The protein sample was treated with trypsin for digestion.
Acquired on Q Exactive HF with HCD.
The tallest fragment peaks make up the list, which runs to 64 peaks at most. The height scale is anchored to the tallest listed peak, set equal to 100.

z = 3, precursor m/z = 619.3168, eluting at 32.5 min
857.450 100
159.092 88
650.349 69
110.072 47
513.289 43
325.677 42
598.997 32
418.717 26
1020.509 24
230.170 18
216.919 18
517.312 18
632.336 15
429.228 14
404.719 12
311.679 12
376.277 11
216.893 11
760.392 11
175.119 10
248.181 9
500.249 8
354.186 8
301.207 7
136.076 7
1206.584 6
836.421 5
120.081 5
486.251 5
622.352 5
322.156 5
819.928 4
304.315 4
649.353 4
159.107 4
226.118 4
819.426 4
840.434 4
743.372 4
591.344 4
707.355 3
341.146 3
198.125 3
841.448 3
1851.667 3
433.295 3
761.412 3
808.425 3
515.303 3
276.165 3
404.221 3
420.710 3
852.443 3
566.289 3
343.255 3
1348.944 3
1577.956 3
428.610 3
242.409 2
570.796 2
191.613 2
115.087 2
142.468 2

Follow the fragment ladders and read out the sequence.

The precursor at m/z 619.3168, charge 3+, has a neutral mass of 1854.929 Da.

The y series goes from the C-terminus, and its starting value is water plus a proton (19.018):
y1 175.119: +156.101 = R
y2 276.165: +101.046 = T
y3 404.221: +128.056 = Q
y4 517.312: +113.091 = L/I
y5 632.336: +115.024 = D
y6 760.392: +128.056 = Q
y7 857.450: +97.058 = P
y8 1020.509: +163.059 = Y
y9 1206.584: +186.075 = W
MH+ exceeds the last y ion by 649.35, corresponding to an unresolved gap

From the N-terminus, the b series, with one proton (1.007) as its origin:
b1 301.207: +300.200 = A with the terminal +229.16
b3 513.289: +212.082 = tentatively D + P, order unknown
b4 650.349: +137.060 = H
b5 836.421: +186.072 = W

Reading, N- to C-terminus: [+229.1629]-A[212.082 Da]HWYPQDLQTR (unresolved stretches are given as masses). I and L are not distinguished.

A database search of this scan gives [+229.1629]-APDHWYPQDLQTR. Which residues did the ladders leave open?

212.082: PD, 212.080 by calculation
Calculated mass 1854.922 Da; observed 1854.929 Da.

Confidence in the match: confident
Peaks accounted for: 175.119 is y1, 276.165 is y2, 404.221 is y3, 517.312 is y4, 632.336 is y5, 760.392 is y6, 857.450 is y7, 429.228 is y7(2+), 1020.509 is y8, 1206.584 is y9, 301.207 is b1, 513.289 is b3, 650.349 is b4, 325.677 is b4(2+), 836.421 is b5, 418.717 is b5(2+), 500.249 is b6(2+), 743.372 is y6-17, 840.434 is y7-17, 420.710 is y7-17(2+), 622.352 is a4, 198.125 is int(PQ-28), 226.118 is int(PQ), 341.146 is int(PQD), 110.072 is immonium H, 136.076 is immonium Y, 159.092 is immonium W, 230.170 is tag ion